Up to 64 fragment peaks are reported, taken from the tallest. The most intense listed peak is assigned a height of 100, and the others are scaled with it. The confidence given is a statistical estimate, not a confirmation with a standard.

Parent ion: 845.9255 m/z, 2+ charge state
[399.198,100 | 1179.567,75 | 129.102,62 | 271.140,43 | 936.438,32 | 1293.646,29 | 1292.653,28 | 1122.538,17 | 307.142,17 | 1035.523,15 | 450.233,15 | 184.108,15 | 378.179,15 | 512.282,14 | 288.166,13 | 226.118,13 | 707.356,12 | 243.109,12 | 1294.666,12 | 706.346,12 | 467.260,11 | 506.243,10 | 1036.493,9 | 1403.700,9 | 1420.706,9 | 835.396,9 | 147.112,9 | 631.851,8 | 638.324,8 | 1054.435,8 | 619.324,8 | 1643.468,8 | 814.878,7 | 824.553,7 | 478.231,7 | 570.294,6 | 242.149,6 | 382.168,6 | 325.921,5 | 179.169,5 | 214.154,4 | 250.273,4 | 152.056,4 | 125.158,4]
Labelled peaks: 147.112 = y1 +K | 307.142 = y2 +C[Carbamidomethyl] | 378.179 = y3 +A | 506.243 = y4 +Q | 619.324 = y5 +L | 706.346 = y6 +S | 835.396 = y7 +E | 936.438 = y8 +T | 1035.523 = y9 +V | 1122.538 = y10 +S | 1179.567 = y11 +G | 1292.653 = y12 +I | 1420.706 = y13 +Q | 271.140 = b2 +[Carbamidomethyl]-VN | 399.198 = b3 +Q | 512.282 = b4 +I | 1403.700 = y13-NH3 | 382.168 = b3-NH3 | 638.324 = b6-H2O | 129.102 = a1 | 214.154 = internal QI-CO | 242.149 = internal QI | 243.109 = internal NQ | 1293.646 = y12 isotope
ID: [Carbamidomethyl]-VNQIGSVTESLQAC[Carbamidomethyl]K
Match confidence: 0.35
Lower-ranked matches: [Carbamidomethyl]-VNQIGSVTESIQAC[Carbamidomethyl]K (0.35); other (0.30)
These differ only by I and L, which have the same mass.

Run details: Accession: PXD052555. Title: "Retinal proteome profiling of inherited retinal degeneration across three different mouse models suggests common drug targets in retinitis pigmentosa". Taxonomy: Mus musculus. Conditions of this sample: material: retina; genotype: Pde6b rd10 homozygous; health: retinitis pigmentosa model; time: postnatal day 38; setting: dark rearing to postnatal day 28, then cyclic light rearing for 9 days; sex: female. Digestion was done with trypsin. Data were collected with HCD fragmentation on Q Exactive.